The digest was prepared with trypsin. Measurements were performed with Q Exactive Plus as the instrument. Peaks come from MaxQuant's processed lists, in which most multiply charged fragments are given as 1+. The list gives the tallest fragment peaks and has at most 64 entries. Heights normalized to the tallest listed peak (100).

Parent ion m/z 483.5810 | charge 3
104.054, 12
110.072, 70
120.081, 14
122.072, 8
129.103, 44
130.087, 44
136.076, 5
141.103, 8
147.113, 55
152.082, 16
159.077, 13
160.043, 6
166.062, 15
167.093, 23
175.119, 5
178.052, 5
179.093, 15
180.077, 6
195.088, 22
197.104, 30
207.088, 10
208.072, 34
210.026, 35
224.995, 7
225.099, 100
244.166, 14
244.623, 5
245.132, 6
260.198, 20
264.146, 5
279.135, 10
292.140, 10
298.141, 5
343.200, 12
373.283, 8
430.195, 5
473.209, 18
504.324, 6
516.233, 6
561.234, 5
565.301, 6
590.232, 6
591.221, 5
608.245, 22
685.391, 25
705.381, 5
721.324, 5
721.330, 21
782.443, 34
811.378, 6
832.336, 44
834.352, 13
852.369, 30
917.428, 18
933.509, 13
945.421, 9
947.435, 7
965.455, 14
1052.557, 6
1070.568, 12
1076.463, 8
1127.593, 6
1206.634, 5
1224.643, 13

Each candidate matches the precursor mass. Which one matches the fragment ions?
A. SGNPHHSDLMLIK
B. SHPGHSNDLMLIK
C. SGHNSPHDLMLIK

SHPGHSNDLMLIK, candidate B.

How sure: almost certain, 99%
What each peak is: 104.05 -> imm(M), 110.07 -> imm(H), 129.10 -> y1-H2O, 130.09 -> y1-NH3, 147.11 -> y1, 167.09 -> int GH-CO, 195.09 -> int GH, 197.10 -> a2, 207.09 -> b2-H2O, 225.10 -> b2, 245.13 -> int LM, 260.20 -> y2, 292.14 -> int HPG, 373.28 -> y3, 430.20 -> int SNDL, 473.21 -> b9++, 504.32 -> y4, 516.23 -> b5, 608.25 -> int PGHSND, 832.34 -> b8, 917.43 -> a9, 933.51 -> y8, 945.42 -> b9, 1052.56 -> y9-H2O, 1070.57 -> y9, 1076.46 -> b10, 1127.59 -> y10, 1206.63 -> y11-H2O, 1224.64 -> y11